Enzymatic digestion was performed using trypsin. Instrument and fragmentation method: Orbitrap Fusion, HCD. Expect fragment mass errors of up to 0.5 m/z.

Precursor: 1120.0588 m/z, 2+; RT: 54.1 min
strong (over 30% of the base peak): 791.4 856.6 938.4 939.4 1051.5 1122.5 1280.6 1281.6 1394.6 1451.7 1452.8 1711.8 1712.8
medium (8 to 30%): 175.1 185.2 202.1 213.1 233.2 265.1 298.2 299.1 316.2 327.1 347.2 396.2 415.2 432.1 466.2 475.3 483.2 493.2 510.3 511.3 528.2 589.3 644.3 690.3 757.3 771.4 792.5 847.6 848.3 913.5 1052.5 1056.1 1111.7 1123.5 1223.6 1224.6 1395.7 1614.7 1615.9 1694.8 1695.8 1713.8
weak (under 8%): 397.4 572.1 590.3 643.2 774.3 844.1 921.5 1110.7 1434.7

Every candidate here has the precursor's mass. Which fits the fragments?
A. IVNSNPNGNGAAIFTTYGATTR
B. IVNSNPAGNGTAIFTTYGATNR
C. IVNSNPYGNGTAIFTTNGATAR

Candidate C: IVNSNPYGNGTAIFTTNGATAR.

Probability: 0.99
Marked peaks:
- 938.4: y(9)+
- 856.6: y(17)++
- 1711.8: y(17)+
- 1712.8: y(17)+ isotope
- 1451.7: y(15)+
- 1280.6: y(13)+
- 791.4: y(8)+
- 1051.5: y(10)+
- 1394.6: y(14)+
- 939.4: y(9)+ isotope
- 1122.5: y(11)+
- 1452.8: y(15)+ isotope
- 1281.6: y(13)+ isotope
- 1123.5: y(11)+ isotope
- 847.6: y(17)-H2O++
- 213.1: b(2)+
- 327.1: b(3)+
- 589.3: y(6)+
- 185.2: a(2)+
- 1223.6: y(12)+
- 690.3: y(7)+
- 1052.5: y(10)+ isotope
- 510.3: b(5)-H2O+
- 396.2: b(4)-H2O+
- 528.2: b(5)+
- 792.5: y(8)+ isotope
- 475.3: y(5)+
- 1395.7: y(14)+ isotope
- 175.1: y(1)+
- 1694.8: y(17)-NH3+
- 1224.6: y(12)+ isotope
- 1615.9: y(16)+ isotope
- 913.5: y(18)++
- 1614.7: y(16)+
- 347.2: y(3)+
- 1695.8: y(17)-NH3+ isotope
- 771.4: b(7)-NH3+
- 590.3: y(6)+ isotope
- 774.3: y(8)-NH3+
- 1434.7: y(15)-NH3+
- 572.1: y(6)-NH3+
- 921.5: y(9)-NH3+